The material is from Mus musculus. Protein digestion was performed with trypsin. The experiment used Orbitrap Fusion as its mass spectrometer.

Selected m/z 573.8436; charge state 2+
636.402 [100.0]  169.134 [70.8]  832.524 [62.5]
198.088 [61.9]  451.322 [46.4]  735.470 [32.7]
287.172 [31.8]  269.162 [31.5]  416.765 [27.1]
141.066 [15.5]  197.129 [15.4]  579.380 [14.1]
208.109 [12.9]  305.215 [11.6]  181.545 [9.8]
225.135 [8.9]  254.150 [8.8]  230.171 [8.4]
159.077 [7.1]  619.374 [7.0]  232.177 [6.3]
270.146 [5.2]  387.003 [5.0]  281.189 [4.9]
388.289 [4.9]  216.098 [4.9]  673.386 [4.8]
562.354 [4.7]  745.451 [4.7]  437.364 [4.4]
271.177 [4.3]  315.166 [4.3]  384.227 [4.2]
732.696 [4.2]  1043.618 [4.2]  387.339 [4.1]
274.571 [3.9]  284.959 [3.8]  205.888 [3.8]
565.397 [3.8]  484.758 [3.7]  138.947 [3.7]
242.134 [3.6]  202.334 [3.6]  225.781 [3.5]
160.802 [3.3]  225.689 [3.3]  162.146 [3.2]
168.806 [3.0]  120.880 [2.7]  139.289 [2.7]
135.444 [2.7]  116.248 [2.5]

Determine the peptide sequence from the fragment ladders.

The precursor ion at m/z 573.8436 carries charge 2+, so its neutral mass is 1145.673 Da.

Beginning at water plus a proton (19.018), read the y ions from the C-terminus:
y1 451.322: +432.304 = K(+304.21)
y2 579.380: +128.058 = Q
y3 636.402: +57.022 = G
y4 735.470: +99.068 = V
y5 832.524: +97.054 = P
Delta (MH+ - last y): 314.16 = a gap (could be Q + W, in either order)

b series, N-terminal end first, starting from the mass of a proton (1.007):
b2 159.077: +158.070 = a gap (could be A + S, or G + T, in either order)
b3 216.098: +57.021 = G
b4 315.166: +99.068 = V

So far the sequence reads <gap 158.070>GVPVGQK[TMTpro], with masses in place of the unread parts.

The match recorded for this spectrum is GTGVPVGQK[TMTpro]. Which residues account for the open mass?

158.070 = GT (calculated 158.069)
The whole peptide comes to 1145.673 Da, against 1145.673 measured.

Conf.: 0.99
Peak assignments: 141.066: b2-H2O, 159.077: b2, 169.134: internal-VP-CO, 197.129: internal-VP, 198.088: b3-H2O, 216.098: b3, 254.150: internal-GVP, 287.172: a4, 305.215: tag ion, 315.166: b4, 416.765: y5++, 451.322: y1, 562.354: y2-NH3, 579.380: y2, 619.374: y3-NH3, 636.402: y3, 735.470: y4, 832.524: y5